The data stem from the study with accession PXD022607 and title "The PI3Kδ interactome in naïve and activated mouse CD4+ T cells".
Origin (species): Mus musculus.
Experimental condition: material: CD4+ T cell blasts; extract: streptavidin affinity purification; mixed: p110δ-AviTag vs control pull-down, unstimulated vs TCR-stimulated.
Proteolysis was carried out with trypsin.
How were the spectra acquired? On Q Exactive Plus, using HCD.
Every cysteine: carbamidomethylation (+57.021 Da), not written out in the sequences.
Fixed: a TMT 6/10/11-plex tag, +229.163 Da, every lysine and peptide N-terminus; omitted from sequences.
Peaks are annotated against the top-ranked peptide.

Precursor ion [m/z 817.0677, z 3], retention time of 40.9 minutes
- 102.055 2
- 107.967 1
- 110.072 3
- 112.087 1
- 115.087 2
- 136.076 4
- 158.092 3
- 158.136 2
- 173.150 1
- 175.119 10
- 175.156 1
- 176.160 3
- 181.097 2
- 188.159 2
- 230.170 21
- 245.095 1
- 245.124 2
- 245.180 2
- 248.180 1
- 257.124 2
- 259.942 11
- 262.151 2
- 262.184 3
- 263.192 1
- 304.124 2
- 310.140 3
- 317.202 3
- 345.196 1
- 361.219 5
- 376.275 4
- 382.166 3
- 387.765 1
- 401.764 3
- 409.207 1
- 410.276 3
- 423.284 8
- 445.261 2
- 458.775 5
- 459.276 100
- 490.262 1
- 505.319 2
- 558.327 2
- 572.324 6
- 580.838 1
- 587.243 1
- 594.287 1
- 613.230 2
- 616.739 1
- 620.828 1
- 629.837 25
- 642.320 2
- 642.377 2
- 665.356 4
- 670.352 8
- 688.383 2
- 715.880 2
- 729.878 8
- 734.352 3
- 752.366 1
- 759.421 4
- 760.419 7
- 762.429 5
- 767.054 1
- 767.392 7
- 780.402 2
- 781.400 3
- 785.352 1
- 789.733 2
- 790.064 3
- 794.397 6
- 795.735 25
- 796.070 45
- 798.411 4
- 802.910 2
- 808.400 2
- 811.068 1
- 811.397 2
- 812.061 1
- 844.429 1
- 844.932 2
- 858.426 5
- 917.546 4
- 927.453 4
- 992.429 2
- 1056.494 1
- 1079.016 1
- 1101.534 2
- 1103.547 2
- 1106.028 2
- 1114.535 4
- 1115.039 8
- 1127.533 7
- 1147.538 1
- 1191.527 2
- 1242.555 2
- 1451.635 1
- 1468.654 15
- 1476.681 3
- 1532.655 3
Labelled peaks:
- 175.119: y1 +R
- 262.151: y2 +S
- 361.219: y3 +V
- 490.262: y4 +E
- 734.352: y6 +PM(ox)
- 1191.527: y10
- 1532.655: y13 +PED
- 317.202: b1 +S
- 445.261: b2 +Q
- 401.764: b3++ +K
- 917.546: b4 +D
- 459.276: b4++
- 572.324: b6++ +PE
- 629.837: b7++ +D
- 665.356: b8++ +A
- 729.878: b9++ +E
- 794.397: b10++ +E
- 858.426: b11++ +Q
- 158.092: y1-NH3
- 245.124: y2-NH3
- 670.352: y6-CH4SO
- 798.411: y7-CH4SO
- 927.453: y8-CH4SO
- 1056.494: y9-CH4SO
- 1127.533: y10-CH4SO
- 1242.555: y11-CH4SO
- 1468.654: y13-CH4SO
- 620.828: b7-H2O++
- 795.735: prec-CH4SO+++
- 811.068: prec-H2O+++
- 811.397: prec-NH3+++
- 102.055: E immonium
- 112.087: R-NH3 immonium
- 230.170: tag ion
- 796.070: prec-CH4SO+++ 13C
Assignment: SQKDPEDAEEQPM(ox)EVSR
Assignment confidence: secure, 99%
Other possibilities: -
Modified residues: oxidation on M13
Elemental formula: C95[13C]8H167N25[15N]2O39S
Explained intensity: 67%
Cleavages seen: 14 of 16
Protein: Condensin-2 complex subunit H2 (Ncaph2, Q8BSP2)
Protein's organism: Mus musculus